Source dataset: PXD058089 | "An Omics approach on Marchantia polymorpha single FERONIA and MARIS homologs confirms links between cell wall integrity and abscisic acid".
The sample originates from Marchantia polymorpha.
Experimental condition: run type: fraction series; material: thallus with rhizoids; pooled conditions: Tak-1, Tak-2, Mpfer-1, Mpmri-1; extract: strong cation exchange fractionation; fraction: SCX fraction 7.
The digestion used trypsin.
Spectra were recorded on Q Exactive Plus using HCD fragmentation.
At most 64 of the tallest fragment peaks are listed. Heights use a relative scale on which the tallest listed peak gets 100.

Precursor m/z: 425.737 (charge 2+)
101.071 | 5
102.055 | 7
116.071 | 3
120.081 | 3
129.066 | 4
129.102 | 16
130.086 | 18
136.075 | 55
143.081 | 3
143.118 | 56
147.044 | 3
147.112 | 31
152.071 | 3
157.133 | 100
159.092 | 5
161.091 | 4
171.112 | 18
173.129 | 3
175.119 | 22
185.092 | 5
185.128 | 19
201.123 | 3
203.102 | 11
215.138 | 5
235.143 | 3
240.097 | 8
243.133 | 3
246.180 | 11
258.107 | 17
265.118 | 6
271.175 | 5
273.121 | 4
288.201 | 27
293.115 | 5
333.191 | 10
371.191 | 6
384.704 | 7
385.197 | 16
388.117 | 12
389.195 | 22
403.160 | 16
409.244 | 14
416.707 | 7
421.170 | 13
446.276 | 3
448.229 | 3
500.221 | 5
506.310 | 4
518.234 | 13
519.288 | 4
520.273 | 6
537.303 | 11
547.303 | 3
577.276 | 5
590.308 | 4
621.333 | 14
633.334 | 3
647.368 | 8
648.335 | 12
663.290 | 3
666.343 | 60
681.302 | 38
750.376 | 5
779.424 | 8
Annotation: y1 +K (147.112), y2 +V (246.180), y3 +Y (409.244), y4 +Q (537.303), y5 +E (666.343), y6 +L (779.424), b2 +AL (185.128), y1-H2O (129.102), y1-NH3 (130.086), y4-H2O (519.288), y4-NH3 (520.273), y5-H2O (648.335), a2 (157.133), internal-LE-CO (215.138), internal-EQ-H2O (240.097), internal-LE (243.133), internal-EQ (258.107), internal-LEQ (371.191), internal-EQY-H2O (403.160), internal-EQY (421.170), immonium Q (101.071), immonium E (102.055), immonium Y (136.075)
Proposed peptide: ALEQYVK, very strong
Modified residues: none
Chemical formula: C39H63N9O12
Calculated monoisotopic mass: 849.4596 Da
Share of listed intensity explained: 54%
Cleavages seen: 6 of 6
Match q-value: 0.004
Neutral mass: 849.459 Da
Residues whose order the peaks leave open: none